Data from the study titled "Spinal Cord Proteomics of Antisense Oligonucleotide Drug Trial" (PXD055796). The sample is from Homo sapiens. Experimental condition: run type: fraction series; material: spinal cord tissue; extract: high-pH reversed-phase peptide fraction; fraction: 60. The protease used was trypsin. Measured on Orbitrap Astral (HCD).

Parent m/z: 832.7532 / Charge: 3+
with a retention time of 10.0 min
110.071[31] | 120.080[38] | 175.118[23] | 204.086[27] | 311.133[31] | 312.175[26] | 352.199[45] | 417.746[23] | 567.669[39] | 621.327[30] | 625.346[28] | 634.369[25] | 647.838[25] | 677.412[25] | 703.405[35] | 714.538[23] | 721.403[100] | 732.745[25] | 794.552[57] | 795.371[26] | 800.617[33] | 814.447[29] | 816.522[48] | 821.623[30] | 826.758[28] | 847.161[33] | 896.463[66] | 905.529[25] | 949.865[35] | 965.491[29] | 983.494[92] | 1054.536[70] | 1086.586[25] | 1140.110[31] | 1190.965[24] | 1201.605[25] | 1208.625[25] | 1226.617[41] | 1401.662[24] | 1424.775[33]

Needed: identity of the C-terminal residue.
Arginine (R).

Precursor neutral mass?
Neutral mass: 2495.238 Da; formula: (m/z − 1.00728) × 3.

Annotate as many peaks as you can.
175.118 y1, 312.175 y2, 625.346 y5, 896.463 y8, 983.494 y9, 1054.536 y10, 1201.605 y11, 634.369 b3, 721.403 b4, 905.529 b6, 1208.625 b9, 965.491 y9-H2O, 703.405 b4-H2O, 826.758 parent-H2O+++, 110.071 immonium H, 120.080 immonium F

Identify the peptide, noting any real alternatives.
(tmtpro)-DTLSIASTDSFASAAELAEHR
Confidence: almost certain, 99%

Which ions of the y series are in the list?
y1, y2, y5, y8, y9, y10 and y11.